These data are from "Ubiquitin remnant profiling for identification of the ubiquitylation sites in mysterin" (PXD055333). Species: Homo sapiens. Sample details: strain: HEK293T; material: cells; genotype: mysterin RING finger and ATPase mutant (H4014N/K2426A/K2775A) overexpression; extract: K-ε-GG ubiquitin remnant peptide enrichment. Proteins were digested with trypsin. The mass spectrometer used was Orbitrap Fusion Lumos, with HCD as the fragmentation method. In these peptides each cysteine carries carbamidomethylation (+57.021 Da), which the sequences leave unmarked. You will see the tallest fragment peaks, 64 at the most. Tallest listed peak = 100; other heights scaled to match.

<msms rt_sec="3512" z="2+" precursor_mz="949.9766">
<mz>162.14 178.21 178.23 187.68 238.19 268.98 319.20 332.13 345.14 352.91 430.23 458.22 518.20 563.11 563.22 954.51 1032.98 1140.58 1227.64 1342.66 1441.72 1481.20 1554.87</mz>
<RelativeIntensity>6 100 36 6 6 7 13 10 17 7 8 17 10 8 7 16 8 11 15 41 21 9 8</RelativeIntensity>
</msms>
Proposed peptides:
  TENLVDSSVTFK(gg)TTSR (0.90)
Modifications: a diglycine remnant of ubiquitin on K12
Precursor mass error: +0.3 ppm
Matched intensity: 38%
Protein match: Vesicle-associated membrane protein 7 (VAMP7, P51809)
Location: 161-176
Protein's organism: Homo sapiens
Order taken from the database: T1-N3, S8-V9, T10-R16
Labelled peaks:
| m/z | ion |
|---|---|
| 345.14 | b3 |
| 430.23 | a4 |
| 458.22 | b4 |
| 954.51 | y7 |
| 1140.58 | y9 |
| 1227.64 | y10 |
| 1342.66 | y11 |
| 1441.72 | y12 |